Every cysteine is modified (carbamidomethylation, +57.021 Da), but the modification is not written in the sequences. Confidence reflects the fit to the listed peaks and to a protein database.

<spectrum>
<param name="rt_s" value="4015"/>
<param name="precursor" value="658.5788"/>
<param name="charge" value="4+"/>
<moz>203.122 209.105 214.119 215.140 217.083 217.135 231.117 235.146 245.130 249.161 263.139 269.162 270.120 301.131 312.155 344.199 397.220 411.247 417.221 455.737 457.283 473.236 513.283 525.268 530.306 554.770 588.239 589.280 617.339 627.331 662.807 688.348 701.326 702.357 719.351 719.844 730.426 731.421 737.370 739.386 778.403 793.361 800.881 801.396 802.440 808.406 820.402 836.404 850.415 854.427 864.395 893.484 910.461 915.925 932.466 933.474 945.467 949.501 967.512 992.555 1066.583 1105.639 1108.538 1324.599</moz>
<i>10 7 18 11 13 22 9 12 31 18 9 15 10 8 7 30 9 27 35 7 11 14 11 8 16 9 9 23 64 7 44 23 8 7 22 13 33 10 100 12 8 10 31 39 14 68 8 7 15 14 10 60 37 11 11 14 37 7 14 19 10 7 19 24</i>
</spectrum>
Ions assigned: y6 737.37, y7 808.41, y11^2 662.81, y8 945.47, y13^2 800.88, internal PFV 344.20, y3 411.25, y11 1324.60, b6 589.28, b7 688.35, y12^2 719.35, y9 1108.54, b3 214.12, y14^2 850.42, y8^2 473.24, internal PFVL 457.28, b9 932.47, y15^2 915.93, y9^2 554.77
Candidate: VGGMPFVLMVYISEYHAPNDVHR, secure
Molecular formula: C120H179N31O32S2 | Calculated mass: 2630.2774 Da | Precursor mass error: +3.3 ppm | Share of listed intensity explained: 43% | Cleavages seen: 13 of 22 | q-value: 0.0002 | Measured neutral mass: 2630.286 Da

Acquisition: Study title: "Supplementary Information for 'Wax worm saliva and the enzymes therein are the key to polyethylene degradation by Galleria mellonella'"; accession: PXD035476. Sample origin: Galleria mellonella. Conditions of this sample: material: saliva; time: larva; medium: beeswax. The protease here was trypsin. Instrument of acquisition: Q Exactive HF.